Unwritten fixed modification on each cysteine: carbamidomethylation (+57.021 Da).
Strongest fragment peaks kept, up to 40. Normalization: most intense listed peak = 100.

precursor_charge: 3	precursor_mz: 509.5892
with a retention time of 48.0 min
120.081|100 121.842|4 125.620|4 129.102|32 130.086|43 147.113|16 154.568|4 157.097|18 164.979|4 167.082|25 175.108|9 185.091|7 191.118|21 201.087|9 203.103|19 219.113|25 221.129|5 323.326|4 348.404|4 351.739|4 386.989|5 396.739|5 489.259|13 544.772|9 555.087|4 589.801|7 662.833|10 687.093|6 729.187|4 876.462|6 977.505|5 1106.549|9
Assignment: TTFAETCLQAEKK [90%]
Theoretical neutral mass: 1525.7446 Da; Precursor error: +0.7 ppm; Matched intensity: 76%; Cleavages seen: 5 of 12; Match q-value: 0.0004; Protein: Phosphoserine phosphatase (serB, P94512); Protein's organism: Bacillus subtilis
Assignments: Imm-F at 120.081 | y1-NH3 at 130.086 | y1-H2O at 129.102 | internal FA at 219.113 | internal FA-CO at 191.118 | b2 at 203.103 | y1 at 147.113 | y8++ at 489.259 | y11++ at 662.833 | a2 at 175.108 | y9-H2O++ at 544.772 | y9 at 1106.549 | internal AE at 201.087 | b2-H2O at 185.091 | y7 at 876.462 | y8 at 977.505

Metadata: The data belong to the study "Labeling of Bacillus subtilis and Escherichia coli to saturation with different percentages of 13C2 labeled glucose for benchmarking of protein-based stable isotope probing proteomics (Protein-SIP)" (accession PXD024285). The study's record names Escherichia coli and Bacillus subtilis subsp. subtilis 6051-HGW. Recorded for this sample: strain: ATCC 6051; material: cells; medium: Bacillus minimal medium with glucose; treatment: glucose-2-13C labeling; dose: 0% 13C2 glucose (natural abundance). The peptides come from proteins digested with trypsin. Spectra were recorded on Q Exactive Plus using HCD fragmentation.